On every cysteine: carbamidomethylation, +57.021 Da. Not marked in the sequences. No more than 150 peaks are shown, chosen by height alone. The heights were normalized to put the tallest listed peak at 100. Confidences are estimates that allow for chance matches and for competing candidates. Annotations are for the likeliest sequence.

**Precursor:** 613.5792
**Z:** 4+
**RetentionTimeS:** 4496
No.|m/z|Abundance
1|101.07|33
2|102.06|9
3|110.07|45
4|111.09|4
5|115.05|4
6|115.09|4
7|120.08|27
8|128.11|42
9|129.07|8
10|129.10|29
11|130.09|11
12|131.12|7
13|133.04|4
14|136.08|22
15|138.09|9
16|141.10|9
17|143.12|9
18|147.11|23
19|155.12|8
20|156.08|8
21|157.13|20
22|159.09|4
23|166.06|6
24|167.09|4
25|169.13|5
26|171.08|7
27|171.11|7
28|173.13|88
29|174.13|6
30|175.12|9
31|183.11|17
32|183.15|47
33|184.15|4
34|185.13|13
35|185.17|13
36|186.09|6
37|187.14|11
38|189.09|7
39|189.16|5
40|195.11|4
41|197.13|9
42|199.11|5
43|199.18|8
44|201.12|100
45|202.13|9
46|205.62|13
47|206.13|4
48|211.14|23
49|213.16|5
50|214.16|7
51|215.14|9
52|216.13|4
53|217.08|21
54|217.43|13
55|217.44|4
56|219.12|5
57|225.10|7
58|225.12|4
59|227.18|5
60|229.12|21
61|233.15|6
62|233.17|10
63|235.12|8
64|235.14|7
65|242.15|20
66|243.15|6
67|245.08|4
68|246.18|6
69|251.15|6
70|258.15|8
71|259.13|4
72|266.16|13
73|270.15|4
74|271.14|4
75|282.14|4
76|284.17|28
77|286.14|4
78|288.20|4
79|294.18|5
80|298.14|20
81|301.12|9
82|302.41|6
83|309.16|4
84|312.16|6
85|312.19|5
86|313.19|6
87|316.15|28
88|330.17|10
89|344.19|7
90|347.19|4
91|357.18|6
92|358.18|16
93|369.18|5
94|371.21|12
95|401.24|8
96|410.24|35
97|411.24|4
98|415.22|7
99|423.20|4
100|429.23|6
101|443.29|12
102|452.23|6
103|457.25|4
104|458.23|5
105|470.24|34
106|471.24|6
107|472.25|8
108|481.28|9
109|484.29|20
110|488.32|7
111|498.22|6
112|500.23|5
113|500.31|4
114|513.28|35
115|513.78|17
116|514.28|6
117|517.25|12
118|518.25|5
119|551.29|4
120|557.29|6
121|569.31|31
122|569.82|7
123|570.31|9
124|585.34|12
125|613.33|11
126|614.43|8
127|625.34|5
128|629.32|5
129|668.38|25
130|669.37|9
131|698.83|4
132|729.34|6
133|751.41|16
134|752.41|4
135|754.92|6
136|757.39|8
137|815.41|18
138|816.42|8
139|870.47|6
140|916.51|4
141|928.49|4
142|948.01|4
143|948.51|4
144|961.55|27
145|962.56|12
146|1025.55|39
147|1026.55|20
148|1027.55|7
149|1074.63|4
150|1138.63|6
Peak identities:
mz,ion
201.12,b2+
173.13,a2+
110.07,H immonium
1025.55,y9+
513.28,y9++
470.24,y4+
101.07,Q immonium
569.31,y5+
129.10,y1-H2O+
316.15,b3+
284.17,y2+
961.55,y9-CH4SO+
668.38,y6+
147.11,y1+
298.14,b3-H2O+
484.29,internal-K(gg)QL
1026.55,y9+ M+1
815.41,y7+
513.78,y9++ M+1
183.11,b2-H2O+
751.41,y7-CH4SO+
358.18,internal-PIM(ox)
266.16,y2-H2O+
962.56,y9-CH4SO+ M+1
585.34,internal-LTK(gg)Q
130.09,y1-NH3+
330.17,internal-TDL
102.06,E immonium
570.31,y5+ M+1
481.28,y9-CH4SO++
202.13,b2+ M+1
669.37,y6+ M+1
301.12,internal-QGD
401.24,a4+
472.25,internal-TK(gg)Q
816.42,y7+ M+1
569.82,y10++
1027.55,y9+ M+2
1138.63,y10+
452.23,y4-H2O+
312.16,internal-TDL-H2O
754.92,y12++
357.18,internal-DLQ
429.23,b4+
174.13,a2+ M+1
729.34,b7+
514.28,y9++ M+2
557.29,b5+
471.24,y4+ M+1
458.23,internal-TDLQ
752.41,y7-CH4SO+ M+1
286.14,internal-GDL
948.51,y16++ M+1
1074.63,y10-CH4SO+
551.29,y5-H2O+
423.20,internal-VGEH
457.25,internal-PIM(ox)V
928.49,y8+
948.01,y16++
Ranked matches:
- VTDLQGDLTK(gg)QLPIM(ox)VVGEHK: near certain, 99%
Molecular formula: C106H179N29O35S
Calculated monoisotopic mass: 2450.2839 Da
Intensity explained: 55%
Bonds covered: 15 of 20
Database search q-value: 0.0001
Source protein: WD repeat-containing protein 47 (WDR47, O94967)
Protein positions: 868-888
Protein's organism: Homo sapiens
Stretches of unproven order: V1-T2, G6-D7, L8-T9, K10-Q11, G18-E19

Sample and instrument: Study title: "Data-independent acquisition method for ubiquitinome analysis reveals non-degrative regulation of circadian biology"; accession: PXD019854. organism=Homo sapiens. Sample conditions: strain: U2OS; material: cells; treatment: MG132 (proteasome inhibitor); dose: 10 µM; time: 4 h; medium: DMEM with 10% fetal bovine serum; extract: diGly (K-ε-GG) antibody enrichment; fraction: pool P1. Protease: trypsin. Note that the data were acquired on Q Exactive with HCD fragmentation.